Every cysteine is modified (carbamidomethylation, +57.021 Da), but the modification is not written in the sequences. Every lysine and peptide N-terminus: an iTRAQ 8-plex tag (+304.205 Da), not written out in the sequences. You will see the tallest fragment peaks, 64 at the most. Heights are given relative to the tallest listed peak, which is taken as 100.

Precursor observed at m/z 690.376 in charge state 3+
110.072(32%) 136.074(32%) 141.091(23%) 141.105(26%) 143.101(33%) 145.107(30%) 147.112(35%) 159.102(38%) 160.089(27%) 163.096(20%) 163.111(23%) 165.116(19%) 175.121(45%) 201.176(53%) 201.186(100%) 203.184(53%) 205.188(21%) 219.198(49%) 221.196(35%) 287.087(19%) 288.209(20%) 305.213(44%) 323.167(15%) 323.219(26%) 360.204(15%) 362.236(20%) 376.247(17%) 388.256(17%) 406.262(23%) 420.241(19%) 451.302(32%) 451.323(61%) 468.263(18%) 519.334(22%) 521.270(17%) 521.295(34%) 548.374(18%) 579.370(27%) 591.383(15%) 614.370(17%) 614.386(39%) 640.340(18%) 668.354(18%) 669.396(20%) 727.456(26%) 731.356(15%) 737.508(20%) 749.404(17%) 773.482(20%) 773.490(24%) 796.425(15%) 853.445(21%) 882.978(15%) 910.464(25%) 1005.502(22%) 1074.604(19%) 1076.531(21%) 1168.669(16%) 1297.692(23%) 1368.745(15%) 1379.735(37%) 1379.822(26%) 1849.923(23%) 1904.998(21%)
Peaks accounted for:
y1	175.12
cleaved tag	305.21
b6-H2O++	640.34
b1	737.51
b8++	749.40
b5	1168.67
b6	1297.69
b7	1368.75
Rank 1: KGNMEEAEAIVNR (confidence 60%)
Measured neutral mass: 2068.106 Da

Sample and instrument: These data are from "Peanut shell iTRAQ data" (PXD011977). The sample originates from Arachis hypogaea. Experimental condition: run type: fraction series; material: shell; extract: high-pH reversed-phase peptide fraction; itraq channels: mixed treatment conditions. Peptides were produced with trypsin as the protease. The instrument was TripleTOF 5600.